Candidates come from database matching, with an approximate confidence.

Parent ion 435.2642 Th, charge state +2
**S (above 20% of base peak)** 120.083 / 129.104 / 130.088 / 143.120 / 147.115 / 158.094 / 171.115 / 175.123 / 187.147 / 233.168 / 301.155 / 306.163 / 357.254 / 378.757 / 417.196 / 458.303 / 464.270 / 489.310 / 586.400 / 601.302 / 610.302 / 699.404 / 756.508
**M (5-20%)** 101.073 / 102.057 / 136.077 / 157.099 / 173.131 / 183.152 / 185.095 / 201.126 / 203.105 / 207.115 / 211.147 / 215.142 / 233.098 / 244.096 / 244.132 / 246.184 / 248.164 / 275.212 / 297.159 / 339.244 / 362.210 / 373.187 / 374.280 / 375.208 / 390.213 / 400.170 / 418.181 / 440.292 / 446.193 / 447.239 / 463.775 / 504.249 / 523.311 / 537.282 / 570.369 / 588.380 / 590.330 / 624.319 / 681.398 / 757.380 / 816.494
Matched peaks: {"147.115": "y1", "357.254": "y3", "570.369": "y6", "171.115": "b2", "129.104": "y1-H2O", "130.088": "y1-NH3", "339.244": "y3-H2O", "681.398": "y7-H2O", "143.120": "a2", "244.096": "EGG internal", "102.057": "immonium E"}
Match: AVEGGVPIK [98%]
Modified residues: none
Cleavages seen: 4 of 8
Neutral mass: 868.514 Da
Order not fixed by the main ion series: A1-V2, G4-V6, P7-I8

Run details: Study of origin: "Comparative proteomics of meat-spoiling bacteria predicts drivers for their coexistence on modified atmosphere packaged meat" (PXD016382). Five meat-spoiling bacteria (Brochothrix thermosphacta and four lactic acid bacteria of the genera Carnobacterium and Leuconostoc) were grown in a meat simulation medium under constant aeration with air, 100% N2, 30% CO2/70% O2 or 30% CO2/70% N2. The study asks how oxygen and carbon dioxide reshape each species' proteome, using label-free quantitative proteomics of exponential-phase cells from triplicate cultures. The sample: material: bacterial cells; medium: meat simulation medium; time: exponential growth phase. The protease used was trypsin. Spectra were acquired by HCD fragmentation; the instrument was Q Exactive HF-X.